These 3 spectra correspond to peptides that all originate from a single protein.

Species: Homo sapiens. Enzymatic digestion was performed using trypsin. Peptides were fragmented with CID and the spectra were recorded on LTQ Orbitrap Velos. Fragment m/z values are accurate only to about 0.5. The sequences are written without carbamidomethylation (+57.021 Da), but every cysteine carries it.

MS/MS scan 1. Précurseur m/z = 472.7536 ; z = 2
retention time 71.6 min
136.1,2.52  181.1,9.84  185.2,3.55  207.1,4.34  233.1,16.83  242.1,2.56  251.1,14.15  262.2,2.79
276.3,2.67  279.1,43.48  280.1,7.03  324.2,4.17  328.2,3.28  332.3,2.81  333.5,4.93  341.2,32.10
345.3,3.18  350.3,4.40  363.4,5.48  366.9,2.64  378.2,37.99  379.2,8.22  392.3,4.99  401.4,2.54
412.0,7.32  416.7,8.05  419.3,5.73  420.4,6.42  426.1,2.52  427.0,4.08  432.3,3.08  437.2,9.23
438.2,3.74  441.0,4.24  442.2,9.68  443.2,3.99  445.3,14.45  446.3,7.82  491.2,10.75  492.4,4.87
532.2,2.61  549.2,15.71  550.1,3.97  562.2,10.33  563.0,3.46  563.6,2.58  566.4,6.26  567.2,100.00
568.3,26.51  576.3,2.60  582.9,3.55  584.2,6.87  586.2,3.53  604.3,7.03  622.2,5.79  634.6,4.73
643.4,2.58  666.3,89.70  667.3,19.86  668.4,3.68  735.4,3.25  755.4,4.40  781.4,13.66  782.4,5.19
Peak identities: 181.1 = y1, 251.1 = a2, 279.1 = b2, 341.2 = y2, 378.2 = b3, 379.2 = b3 iso1, 437.2 = y3-NH3, 438.2 = y3-NH3 iso1, 491.2 = b4, 567.2 = y4, 568.3 = y4 iso1, 576.3 = a5, 604.3 = b5, 666.3 = y5, 667.3 = y5 iso1, 781.4 = y6, 782.4 = y6 iso1
Call: YDVLICR[Label:13C(6)] 0.99

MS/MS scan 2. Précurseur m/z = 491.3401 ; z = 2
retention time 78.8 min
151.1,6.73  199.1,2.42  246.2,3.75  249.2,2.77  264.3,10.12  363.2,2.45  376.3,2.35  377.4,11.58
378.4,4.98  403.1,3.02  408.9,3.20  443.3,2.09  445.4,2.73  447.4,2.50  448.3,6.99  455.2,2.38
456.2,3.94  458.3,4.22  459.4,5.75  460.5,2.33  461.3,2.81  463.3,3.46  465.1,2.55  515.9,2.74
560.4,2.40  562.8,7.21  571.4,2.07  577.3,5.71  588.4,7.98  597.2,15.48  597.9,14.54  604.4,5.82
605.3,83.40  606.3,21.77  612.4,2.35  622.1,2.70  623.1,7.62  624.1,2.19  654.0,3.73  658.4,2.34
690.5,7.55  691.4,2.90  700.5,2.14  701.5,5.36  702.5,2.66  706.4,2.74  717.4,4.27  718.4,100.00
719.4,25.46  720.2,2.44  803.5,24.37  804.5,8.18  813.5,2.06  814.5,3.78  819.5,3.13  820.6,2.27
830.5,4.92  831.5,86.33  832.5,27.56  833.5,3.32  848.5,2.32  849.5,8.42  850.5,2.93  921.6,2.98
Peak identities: 151.1 = y1, 246.2 = y2-H2O, 264.3 = y2, 363.2 = b3, 377.4 = y3, 448.3 = a4, 458.3 = b4-H2O, 588.4 = b5-NH3, 605.3 = b5, 606.3 = b5 iso1, 690.5 = a6, 700.5 = b6-H2O, 701.5 = b6-NH3, 702.5 = b6-NH3 iso1, 706.4 = y6, 718.4 = b6, 719.4 = b6 iso1, 803.5 = a7, 813.5 = b7-H2O, 814.5 = b7-NH3, 819.5 = y7, 831.5 = b7, 832.5 = b7 iso1
Call: R[Label:13C(6)]LSLELLK[Label:2H(4)] 0.99

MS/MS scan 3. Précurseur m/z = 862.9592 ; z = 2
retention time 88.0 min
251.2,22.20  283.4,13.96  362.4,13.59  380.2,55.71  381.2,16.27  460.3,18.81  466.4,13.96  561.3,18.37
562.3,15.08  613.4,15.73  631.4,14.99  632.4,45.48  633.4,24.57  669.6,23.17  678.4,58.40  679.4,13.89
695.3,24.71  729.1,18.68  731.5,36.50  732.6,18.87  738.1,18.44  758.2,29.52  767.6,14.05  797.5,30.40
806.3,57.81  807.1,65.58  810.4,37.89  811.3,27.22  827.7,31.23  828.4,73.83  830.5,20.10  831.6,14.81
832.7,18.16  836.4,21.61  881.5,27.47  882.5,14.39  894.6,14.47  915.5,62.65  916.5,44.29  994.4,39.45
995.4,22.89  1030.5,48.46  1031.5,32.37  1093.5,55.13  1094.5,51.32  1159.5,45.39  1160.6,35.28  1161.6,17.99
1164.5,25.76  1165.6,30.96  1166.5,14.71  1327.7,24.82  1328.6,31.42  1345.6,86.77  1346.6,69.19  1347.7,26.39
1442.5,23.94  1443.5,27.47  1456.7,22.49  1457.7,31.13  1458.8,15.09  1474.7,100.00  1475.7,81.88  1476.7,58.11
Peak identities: 251.2 = b2, 283.4 = y2, 362.4 = b3-H2O, 380.2 = b3, 381.2 = b3 iso1, 561.3 = y4, 632.4 = y5, 633.4 = y5 iso1, 695.3 = b5, 731.5 = y6, 732.6 = y6 iso1, 738.1 = y12++, 806.3 = y13++, 810.4 = b6, 881.5 = b7, 882.5 = b7 iso1, 915.5 = y8, 916.5 = y8 iso1, 994.4 = b8, 995.4 = b8 iso1, 1030.5 = y9, 1031.5 = y9 iso1, 1093.5 = b9, 1159.5 = y10, 1160.6 = y10 iso1, 1164.5 = b10, 1327.7 = b11, 1345.6 = y11, 1346.6 = y11 iso1, 1442.5 = b12, 1456.7 = y12-H2O, 1474.7 = y12, 1475.7 = y12 iso1
Call: LHEWEDALVAYDK[Label:2H(4)]K[Label:2H(4)] 0.99

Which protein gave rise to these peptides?
Serine/threonine-protein kinase mTOR (MTOR, P42345).